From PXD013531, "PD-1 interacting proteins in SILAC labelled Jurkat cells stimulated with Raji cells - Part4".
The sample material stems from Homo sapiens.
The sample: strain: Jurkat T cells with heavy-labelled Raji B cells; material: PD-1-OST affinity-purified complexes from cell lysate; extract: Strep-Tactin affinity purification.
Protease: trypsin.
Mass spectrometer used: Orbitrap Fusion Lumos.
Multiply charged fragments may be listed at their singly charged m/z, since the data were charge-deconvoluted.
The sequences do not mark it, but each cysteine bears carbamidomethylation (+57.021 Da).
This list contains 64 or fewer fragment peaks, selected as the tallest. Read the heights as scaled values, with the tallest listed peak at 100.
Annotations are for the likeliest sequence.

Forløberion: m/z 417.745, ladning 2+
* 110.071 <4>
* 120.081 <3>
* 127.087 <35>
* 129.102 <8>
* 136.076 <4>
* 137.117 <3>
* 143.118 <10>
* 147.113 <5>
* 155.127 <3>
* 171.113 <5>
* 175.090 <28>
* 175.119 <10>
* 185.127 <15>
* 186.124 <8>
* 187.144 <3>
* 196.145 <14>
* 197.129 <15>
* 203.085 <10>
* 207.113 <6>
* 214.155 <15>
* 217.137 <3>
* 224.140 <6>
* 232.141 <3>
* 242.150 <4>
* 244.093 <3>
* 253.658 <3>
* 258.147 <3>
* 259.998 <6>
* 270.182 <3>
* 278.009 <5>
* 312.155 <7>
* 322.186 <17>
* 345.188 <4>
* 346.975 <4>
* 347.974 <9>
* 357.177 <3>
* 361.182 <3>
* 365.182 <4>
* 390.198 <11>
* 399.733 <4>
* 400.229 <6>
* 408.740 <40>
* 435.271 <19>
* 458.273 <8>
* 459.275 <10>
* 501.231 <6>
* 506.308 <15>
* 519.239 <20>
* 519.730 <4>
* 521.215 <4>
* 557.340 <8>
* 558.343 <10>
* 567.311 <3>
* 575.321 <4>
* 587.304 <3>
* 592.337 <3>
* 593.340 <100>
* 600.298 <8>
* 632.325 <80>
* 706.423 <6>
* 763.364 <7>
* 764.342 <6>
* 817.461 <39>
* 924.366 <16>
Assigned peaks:
185.127  y1 +R[Label:13C(6)15N(4)]
322.186  y2 +H
435.271  y3 +L
506.308  y4 +A
253.658  y4 2+
593.340  y5 +S
706.423  y6 +L
242.150  b2 +QL
224.140  b2-H2O
312.155  b3-NH3
214.155  a2
408.740  p-H2O 2+
110.071  imm. H
Call: QLSALHR[Label:13C(6)15N(4)] (almost certain, 99%)
Mods: a heavy SILAC label on R7; Molecular formula: C29[13C]6H61N9[15N]4O10; Theoretical neutral mass: 833.4747 Da; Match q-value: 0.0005; Protein match: Large ribosomal subunit protein eL15 (RPL15, P61313); Residues: 32-38; Observed mass: 833.475 Da